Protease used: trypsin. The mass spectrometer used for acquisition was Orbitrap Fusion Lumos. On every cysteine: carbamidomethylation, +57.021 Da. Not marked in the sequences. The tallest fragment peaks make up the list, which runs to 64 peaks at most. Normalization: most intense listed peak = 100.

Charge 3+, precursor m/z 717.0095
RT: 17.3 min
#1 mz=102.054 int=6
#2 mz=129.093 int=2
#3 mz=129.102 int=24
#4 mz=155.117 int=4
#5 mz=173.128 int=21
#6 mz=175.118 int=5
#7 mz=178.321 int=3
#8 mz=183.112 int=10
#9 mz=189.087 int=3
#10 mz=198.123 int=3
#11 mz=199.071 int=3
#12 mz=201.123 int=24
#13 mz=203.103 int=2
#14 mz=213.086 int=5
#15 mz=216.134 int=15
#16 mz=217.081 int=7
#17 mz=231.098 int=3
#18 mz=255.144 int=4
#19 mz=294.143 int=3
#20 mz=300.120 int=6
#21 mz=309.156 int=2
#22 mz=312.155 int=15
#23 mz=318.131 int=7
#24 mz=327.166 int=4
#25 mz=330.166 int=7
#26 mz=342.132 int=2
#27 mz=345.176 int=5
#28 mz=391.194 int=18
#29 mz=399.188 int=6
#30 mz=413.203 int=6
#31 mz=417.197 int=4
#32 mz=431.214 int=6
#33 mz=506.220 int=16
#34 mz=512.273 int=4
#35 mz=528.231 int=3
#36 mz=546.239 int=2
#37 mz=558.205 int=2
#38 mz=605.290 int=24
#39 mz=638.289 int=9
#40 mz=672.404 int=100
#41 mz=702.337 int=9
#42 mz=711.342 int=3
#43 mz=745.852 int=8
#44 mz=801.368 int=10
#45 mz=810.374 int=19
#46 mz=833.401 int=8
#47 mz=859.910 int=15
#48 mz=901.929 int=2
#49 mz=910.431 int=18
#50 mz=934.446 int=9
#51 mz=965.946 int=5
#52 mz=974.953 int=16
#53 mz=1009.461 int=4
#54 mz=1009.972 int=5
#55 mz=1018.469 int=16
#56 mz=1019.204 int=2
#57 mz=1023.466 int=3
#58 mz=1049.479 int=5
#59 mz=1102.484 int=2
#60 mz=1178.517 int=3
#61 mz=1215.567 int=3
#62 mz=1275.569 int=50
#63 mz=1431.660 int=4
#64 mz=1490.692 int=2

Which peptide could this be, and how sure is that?
1. LSETVESKPEDTDIVDSER (confidence 99%)

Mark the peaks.
mz,ion
102.05,immonium E
173.13,a2
175.12,y1
183.11,b2-H2O
189.09,int(SE-CO)
198.12,int(SK-H2O)
199.07,int(SE-H2O)
201.12,b2
203.10,int(ET-CO)
213.09,int(ET-H2O)
216.13,int(SK)
217.08,int(SE)
231.10,int(ET)
294.14,y5-H2O++
300.12,int(SET-H2O)
312.16,b3-H2O
318.13,int(SET)
327.17,int(ESK-H2O)
330.17,b3
342.13,int(PED)
345.18,int(ESK)
391.19,y3
413.20,b4-H2O
417.20,int(SETV)
431.21,b4
506.22,y4
512.27,b5-H2O
558.21,int(PEDTD)
605.29,y5
638.29,y11++
702.34,y12++
745.85,y13++
801.37,y14-H2O++
810.37,y14++
833.40,y7
859.91,y15++
910.43,y16++
934.45,y8
965.95,y17-H2O++
974.95,y17++
1009.46,y18-H2O++
1018.47,y18++
1049.48,y9
1178.52,y10
1215.57,b11
1275.57,y11
1431.66,b13
1490.69,y13

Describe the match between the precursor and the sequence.
Error -0.2 ppm vs. calculated m/z 717.0096.

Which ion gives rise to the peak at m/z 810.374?
The annotation at m/z 810.374 is y14++, which stands for the last 14 residues (ESKPEDTDIVDSER), charge 2+.

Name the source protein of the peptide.
Mediator of DNA damage checkpoint protein 1 (mdc1.L, A0A8J0TJ65), residues 1537 to 1555 (other genes whose proteins hold it: 2).